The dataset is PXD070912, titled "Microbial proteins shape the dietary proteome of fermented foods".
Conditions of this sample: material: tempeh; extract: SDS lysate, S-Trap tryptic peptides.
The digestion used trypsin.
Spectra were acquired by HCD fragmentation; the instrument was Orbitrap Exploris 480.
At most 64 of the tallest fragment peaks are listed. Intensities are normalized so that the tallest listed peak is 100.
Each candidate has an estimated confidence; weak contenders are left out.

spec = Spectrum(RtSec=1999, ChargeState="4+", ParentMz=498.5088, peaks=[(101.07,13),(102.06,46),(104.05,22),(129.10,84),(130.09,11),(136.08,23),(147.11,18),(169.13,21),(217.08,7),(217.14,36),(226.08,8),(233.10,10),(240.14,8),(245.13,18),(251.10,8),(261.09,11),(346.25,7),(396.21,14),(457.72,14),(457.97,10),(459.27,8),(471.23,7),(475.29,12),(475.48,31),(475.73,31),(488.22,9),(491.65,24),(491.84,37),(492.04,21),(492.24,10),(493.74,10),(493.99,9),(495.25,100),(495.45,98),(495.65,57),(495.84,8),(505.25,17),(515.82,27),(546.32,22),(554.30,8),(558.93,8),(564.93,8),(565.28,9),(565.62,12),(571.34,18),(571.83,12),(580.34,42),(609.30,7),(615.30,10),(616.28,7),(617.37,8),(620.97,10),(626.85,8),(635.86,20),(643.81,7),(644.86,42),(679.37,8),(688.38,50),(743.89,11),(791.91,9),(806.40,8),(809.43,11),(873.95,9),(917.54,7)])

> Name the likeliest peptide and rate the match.
IMENQSEELEEKQKKK (0.99)

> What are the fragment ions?
y1 = 147.11; y7 = 917.54; y7(2+) = 459.27; y8(2+) = 515.82; y9(2+) = 580.34; y10(2+) = 644.86; y11(2+) = 688.38; y13(2+) = 809.43; y14(2+) = 873.95; b2 = 245.13; b4 = 488.22; b5 = 616.28; y1-H2O = 129.10; y1-NH3 = 130.09; y9-NH3(2+) = 571.83; y10-H2O(2+) = 635.86; y11-H2O(2+) = 679.37; y12-NH3(2+) = 743.89; a2 = 217.14; Imm-Q = 101.07; Imm-E = 102.06; Imm-M = 104.05